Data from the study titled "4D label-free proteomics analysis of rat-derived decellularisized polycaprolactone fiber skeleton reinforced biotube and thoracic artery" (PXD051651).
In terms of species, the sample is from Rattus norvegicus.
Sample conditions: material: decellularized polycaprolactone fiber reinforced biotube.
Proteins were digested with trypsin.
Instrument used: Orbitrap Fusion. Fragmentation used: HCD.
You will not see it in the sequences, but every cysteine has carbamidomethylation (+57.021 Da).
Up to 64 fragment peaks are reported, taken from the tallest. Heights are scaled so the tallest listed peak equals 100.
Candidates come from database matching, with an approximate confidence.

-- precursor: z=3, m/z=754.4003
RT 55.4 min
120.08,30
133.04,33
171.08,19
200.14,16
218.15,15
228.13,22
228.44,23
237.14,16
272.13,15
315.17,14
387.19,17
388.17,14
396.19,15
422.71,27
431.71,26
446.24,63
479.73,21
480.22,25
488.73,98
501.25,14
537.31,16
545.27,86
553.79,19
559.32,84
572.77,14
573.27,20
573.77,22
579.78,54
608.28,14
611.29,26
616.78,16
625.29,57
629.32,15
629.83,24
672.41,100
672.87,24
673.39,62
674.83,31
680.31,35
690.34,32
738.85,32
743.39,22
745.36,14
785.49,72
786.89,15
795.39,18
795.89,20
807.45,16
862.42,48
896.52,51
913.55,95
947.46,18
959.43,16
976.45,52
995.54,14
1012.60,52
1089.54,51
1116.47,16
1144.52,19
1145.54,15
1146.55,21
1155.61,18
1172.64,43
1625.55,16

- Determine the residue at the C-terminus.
  That is lysine (K).

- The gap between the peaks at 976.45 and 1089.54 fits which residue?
  That is a gap of 113.09, so it matches leucine or isoleucine (L/I) (residue mass 113.08).

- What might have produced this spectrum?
  VHHTSQTANLCVQLLLNNAK
Posterior probability: 99%

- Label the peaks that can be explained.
  133.04: C(cam) immonium, 200.14: y2-H2O, 218.15: y2, 228.13: int. NL, 237.14: b2, 315.17: y3-NH3, 387.19: b7-H2O^2, 388.17: int. NLC, 396.19: b7^2, 422.71: b8-H2O^2, 431.71: b8^2, 446.24: y4, 479.73: b9-H2O^2, 480.22: b9-NH3^2, 488.73: b9^2, 545.27: b10^2, 559.32: y5, 616.78: b11-NH3^2, 625.29: b11^2, 672.41: y6, 674.83: b12^2, 690.34: b6, 738.85: b13^2, 785.49: y7, 786.89: b14-NH3^2, 795.39: b14^2, 795.89: b14^2 iso1, 862.42: b8, 896.52: y8-NH3, 913.55: y8, 959.43: b9-NH3, 976.45: b9, 1012.60: y9, 1089.54: b10, 1155.61: y10-NH3, 1172.64: y10

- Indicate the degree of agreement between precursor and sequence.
  That is an error of +2.0 ppm, since the calculated m/z is 754.3988.

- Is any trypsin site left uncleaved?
  No.

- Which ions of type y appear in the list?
  y2, y4, y5, y6, y7, y8, y9 and y10.